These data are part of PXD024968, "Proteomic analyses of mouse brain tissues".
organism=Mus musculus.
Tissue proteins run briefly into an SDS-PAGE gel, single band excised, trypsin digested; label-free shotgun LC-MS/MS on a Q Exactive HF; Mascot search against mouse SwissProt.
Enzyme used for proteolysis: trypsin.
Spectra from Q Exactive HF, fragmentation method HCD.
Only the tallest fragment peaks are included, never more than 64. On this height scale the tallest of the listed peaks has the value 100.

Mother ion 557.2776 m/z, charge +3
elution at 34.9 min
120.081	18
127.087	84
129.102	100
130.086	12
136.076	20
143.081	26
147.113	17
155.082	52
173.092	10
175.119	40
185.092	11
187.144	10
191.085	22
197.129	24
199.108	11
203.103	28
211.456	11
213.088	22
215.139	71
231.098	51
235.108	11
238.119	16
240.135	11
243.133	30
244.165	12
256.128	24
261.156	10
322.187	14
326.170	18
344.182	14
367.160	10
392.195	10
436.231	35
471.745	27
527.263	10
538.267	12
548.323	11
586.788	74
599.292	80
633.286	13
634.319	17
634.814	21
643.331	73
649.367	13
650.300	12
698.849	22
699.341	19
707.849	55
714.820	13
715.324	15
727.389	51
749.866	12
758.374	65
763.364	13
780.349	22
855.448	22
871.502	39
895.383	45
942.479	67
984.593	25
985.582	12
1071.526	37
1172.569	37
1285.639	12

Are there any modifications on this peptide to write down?
Negative.

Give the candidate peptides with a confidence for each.
GPTELTESQKYNFR (very strong, 99%)

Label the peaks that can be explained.
| m/z | ion |
|---|---|
| 127.087 | a(2) |
| 586.788 | y(9)++ |
| 643.331 | y(10)++ |
| 215.139 | int. LT |
| 942.479 | y(7) |
| 758.374 | y(12)++ |
| 707.849 | y(11)++ |
| 155.082 | b(2) |
| 231.098 | int. TE |
| 727.389 | y(5) |
| 175.119 | y(1) |
| 1071.526 | b(10) |
| 1172.569 | y(9) |
| 436.231 | y(3) |
| 243.133 | int. EL |
| 203.103 | int. TE-CO |
| 471.745 | y(7)++ |
| 256.128 | b(3) |
| 197.129 | int. LT-H2O |
| 698.849 | y(11)-H2O++ |
| 855.448 | y(6) |
| 213.088 | int. TE-H2O |
| 634.814 | y(10)-NH3++ |
| 136.076 | imm(Y) |
| 699.341 | y(11)-NH3++ |
| 120.081 | imm(F) |
| 326.170 | int. TEL-H2O |
| 634.319 | y(10)-H2O++ |
| 238.119 | b(3)-H2O |
| 344.182 | int. TEL |
| 322.187 | y(2) |
| 538.267 | y(13)+++ |
| 749.866 | y(12)-NH3++ |
| 199.108 | int. PT |
| 367.160 | b(4)-H2O |
| 527.263 | b(10)-H2O++ |
| 187.144 | int. LT-CO |